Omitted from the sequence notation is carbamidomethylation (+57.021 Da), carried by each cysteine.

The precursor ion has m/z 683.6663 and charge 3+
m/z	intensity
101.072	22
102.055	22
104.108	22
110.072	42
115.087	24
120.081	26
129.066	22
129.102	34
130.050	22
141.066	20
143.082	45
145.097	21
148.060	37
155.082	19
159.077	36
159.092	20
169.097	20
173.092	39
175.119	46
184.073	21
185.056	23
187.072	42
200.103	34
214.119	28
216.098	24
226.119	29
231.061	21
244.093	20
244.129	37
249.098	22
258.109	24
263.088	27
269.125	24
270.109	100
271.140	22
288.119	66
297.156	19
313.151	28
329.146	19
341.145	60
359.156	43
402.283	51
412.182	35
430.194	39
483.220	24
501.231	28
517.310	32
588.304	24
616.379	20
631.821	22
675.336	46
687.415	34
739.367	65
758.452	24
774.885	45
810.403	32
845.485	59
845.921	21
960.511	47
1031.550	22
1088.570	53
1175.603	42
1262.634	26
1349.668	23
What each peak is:
- y1, 175.119
- y3, 402.283
- y4, 517.310
- y5, 616.379
- y6, 687.415
- y7, 758.452
- y8, 845.485
- y9, 960.511
- y10, 1031.550
- y11, 1088.570
- y12, 1175.603
- y12++, 588.304
- y13, 1262.634
- y13++, 631.821
- y14, 1349.668
- y14++, 675.336
- y16++, 739.367
- y17++, 774.885
- y18++, 810.403
- y19++, 845.921
- b2, 187.072
- b3, 288.119
- b4, 359.156
- b5, 430.194
- b6, 501.231
- b3-H2O, 270.109
- b4-H2O, 341.145
- b5-H2O, 412.182
- b6-H2O, 483.220
- a2, 159.077
- int AG-CO, 101.072
- int AA-CO, 115.087
- int AG, 129.066
- int AA, 143.082
- int TA-CO, 145.097
- int TA-H2O, 155.082
- int TA, 173.092
- int AAG, 200.103
- int AAA, 214.119
- int GAS, 216.098
- int GAD, 244.093
- int DK, 244.129
- int AAAG, 271.140
Top candidate: ADTAAAAGASSSGADSAAVDKVR (prob. 0.99)
Modified residues: none; Precursor mass error: +0.0 ppm; Share of listed intensity explained: 75%; Backbone bonds with an ion: 19 of 22

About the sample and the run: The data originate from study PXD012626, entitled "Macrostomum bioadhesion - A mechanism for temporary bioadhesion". The sample analysed here came from Macrostomum lignano. Recorded for this sample: strain: DV1. enzyme=trypsin. Instrument = Q Exactive; fragmentation = HCD.